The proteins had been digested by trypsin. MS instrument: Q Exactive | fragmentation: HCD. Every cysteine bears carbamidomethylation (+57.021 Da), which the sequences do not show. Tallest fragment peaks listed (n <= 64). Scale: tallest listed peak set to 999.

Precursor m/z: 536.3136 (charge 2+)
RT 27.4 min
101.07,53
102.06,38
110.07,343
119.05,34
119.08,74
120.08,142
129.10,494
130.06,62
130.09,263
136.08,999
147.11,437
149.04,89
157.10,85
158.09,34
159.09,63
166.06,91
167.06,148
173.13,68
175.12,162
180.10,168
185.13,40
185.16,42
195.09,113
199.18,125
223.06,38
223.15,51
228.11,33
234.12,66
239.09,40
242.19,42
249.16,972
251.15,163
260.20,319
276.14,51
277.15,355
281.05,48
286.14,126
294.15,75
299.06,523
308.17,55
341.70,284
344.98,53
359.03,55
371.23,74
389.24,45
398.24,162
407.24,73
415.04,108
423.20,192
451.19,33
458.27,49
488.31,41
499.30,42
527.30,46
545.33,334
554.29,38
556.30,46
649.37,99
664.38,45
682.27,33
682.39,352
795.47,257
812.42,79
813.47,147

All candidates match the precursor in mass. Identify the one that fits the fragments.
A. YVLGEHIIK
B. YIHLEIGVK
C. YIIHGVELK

Selected: C, YIIHGVELK. Matched b and y ions stand at 3 for A, 6 for B and 12 for C.

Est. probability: 99%
Peaks accounted for:
y1 +K: 147.11
y2 +L: 260.20
y3 +E: 389.24
y4 +V: 488.31
y5 +G: 545.33
y6 +H: 682.39
y6^2: 341.70
y7 +I: 795.47
y7^2: 398.24
b2 +YI: 277.15
b4 +IH: 527.30
b7 +GVE: 812.42
y1-H2O: 129.10
y1-NH3: 130.09
y2-H2O: 242.19
y3-H2O: 371.23
y6-H2O: 664.38
a2: 249.16
a4: 499.30
GV internal: 157.10
HG internal: 195.09
IH-CO internal: 223.15
IH internal: 251.15
GVE internal: 286.14
HGV internal: 294.15
IHG internal: 308.17
IHGV internal: 407.24
HGVE internal: 423.20
E immonium: 102.06
H immonium: 110.07
Y immonium: 136.08